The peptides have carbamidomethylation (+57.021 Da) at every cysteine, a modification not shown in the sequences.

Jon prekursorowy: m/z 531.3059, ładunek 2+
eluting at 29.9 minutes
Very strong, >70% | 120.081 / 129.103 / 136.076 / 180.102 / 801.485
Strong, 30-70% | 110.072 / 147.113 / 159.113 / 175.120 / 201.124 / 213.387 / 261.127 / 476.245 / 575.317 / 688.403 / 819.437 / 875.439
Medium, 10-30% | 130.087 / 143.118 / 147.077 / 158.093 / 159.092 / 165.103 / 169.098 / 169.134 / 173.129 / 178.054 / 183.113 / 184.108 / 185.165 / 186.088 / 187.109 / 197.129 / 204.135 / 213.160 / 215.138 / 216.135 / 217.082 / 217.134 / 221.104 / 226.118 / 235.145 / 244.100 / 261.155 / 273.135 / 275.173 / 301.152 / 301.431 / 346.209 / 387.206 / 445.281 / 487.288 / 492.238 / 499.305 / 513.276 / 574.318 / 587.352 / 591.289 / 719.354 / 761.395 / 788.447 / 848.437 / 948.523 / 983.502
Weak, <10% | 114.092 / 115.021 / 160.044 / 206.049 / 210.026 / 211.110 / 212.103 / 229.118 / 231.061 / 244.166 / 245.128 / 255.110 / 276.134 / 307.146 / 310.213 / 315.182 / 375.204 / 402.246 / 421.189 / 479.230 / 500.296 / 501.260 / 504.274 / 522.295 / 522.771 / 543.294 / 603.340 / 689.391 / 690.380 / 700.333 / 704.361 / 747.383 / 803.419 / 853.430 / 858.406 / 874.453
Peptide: LM(+15.99)LTAAVAAGK, probability 99%
Calculated mass: 1060.5951 Da; Error: +2.1 ppm; Matched intensity: 27%; Bonds covered: 9 of 10; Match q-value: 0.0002; Protein match: chitinase (chia.6, F1QJL0); Species: Danio rerio; Measured neutral mass: 1060.597 Da
Peak identities:
m/z 147.113: y1 +K
m/z 204.135: y2 +G
m/z 275.173: y3 +A
m/z 346.209: y4 +A
m/z 445.281: y5 +V
m/z 587.352: y7 +AA
m/z 688.403: y8 +T
m/z 801.485: y9 +L
m/z 948.523: y10 +M(+15.99)
m/z 261.127: b2 +LM(+15.99)
m/z 129.103: y1-18
m/z 130.087: y1-17
m/z 187.109: y2-17
m/z 197.129: b2-64
m/z 310.213: b3-64
m/z 499.305: prec-64^2
m/z 522.295: prec-18^2

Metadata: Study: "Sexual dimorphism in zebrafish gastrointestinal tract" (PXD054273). Sampled organism(s): Danio rerio. The sample: material: gastrointestinal tract. The protease used was trypsin. MS2 spectra: HCD, acquired on Q Exactive HF.